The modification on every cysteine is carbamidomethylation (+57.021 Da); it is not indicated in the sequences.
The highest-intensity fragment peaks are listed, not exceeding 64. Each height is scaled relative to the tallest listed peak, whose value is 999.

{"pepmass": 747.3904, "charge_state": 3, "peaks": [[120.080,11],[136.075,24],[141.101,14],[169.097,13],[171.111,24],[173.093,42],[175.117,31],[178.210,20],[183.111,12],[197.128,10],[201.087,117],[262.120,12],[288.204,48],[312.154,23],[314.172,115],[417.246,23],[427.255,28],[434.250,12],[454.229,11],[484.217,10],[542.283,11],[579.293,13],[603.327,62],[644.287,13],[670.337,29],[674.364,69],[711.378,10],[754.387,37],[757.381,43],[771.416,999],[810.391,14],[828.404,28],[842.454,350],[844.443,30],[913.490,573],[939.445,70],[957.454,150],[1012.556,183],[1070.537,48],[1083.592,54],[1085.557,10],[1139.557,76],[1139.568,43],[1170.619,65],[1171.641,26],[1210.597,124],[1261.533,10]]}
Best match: AELLDQSAELSAVAAPAWELR, firm
Chemical formula: C99H158N26O33 | Calculated mass: 2239.1485 Da | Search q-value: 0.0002 | Protein: Dynamin-like GTPase OPA1, mitochondrial (LOC113505491, A0A7E5WU03) | Taxon: Trichoplusia ni
Peak assignments: int AP-CO at 141.101; int AP at 169.097; int AV at 171.111; a2 at 173.093; y1 at 175.117; b2 at 201.087; y2 at 288.204; b3 at 314.172; y3 at 417.246; b4 at 427.255; int PAWE at 484.217; b5 at 542.283; y4 at 603.327; b6 at 670.337; y5 at 674.364; y6-NH3 at 754.387; b7 at 757.381; y6 at 771.416; b8 at 828.404; y7 at 842.454; y8 at 913.490; b9-H2O at 939.445; b9 at 957.454; y9 at 1012.556; b10 at 1070.537; y10 at 1083.592; b11-H2O at 1139.557; y11 at 1170.619; b12-H2O at 1210.597

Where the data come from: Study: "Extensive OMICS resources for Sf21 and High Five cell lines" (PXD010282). The study's record names Spodoptera frugiperda and Trichoplusia ni. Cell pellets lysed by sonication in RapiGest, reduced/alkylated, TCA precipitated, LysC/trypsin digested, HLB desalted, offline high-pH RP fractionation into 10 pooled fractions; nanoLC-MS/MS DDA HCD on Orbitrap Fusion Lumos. Sample conditions: strain: High Five; material: cells; extract: tryptic peptides, high pH reversed-phase prefractionated; method: MaxQuant Andromeda peak list, HCD FTMS. The peptides result from digestion with trypsin. These are deconvoluted peaks, so an ion of higher charge, the precursor included, can appear at its 1+ m/z.